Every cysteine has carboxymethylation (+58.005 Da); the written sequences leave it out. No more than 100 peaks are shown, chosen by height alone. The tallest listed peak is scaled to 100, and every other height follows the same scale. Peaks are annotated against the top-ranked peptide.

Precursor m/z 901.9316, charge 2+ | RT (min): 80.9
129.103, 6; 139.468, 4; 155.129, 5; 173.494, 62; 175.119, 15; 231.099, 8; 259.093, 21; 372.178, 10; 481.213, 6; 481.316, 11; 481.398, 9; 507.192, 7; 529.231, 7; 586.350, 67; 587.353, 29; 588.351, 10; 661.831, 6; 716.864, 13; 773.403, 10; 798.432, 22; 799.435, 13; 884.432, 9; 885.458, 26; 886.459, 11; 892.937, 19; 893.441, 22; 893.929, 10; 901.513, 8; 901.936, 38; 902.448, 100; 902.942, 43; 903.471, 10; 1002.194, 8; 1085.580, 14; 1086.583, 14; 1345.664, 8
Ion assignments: 175.119 is y1 +R | 586.350 is y4 +PWK | 798.432 is y6 +PD | 885.458 is y7 +S | 1085.580 is y9 +SL | 259.093 is b2 +EE | 372.178 is b3 +L | 231.099 is a2 | 892.937 is precursor-H2O^2+ | 901.936 is precursor^2+ | 587.353 is y4 13C | 588.351 is y4 13C2 | 799.435 is y6 13C | 886.459 is y7 13C | 893.441 is precursor-H2O^2+ 13C | 1086.583 is y9 13C
Proposed peptide: EELSSGDSLSPDPWKR
How sure: 0.90
Other contenders: n/a
Modified residues: none
Intensity explained: 49%
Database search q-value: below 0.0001
Protein: Afadin (AFDN, P55196)
Residues whose order the peaks leave open: S4-D7, S8-L9, P11-D12, P13-K15

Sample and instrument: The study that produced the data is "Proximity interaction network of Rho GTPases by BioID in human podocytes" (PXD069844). The sample was prepared from Homo sapiens. Recorded for this sample: material: immortalized podocytes, streptavidin pulldown; treatment: BioID bait Cdc42; genotype: wild type. Digest: trypsin. Acquisition was done on Orbitrap Fusion.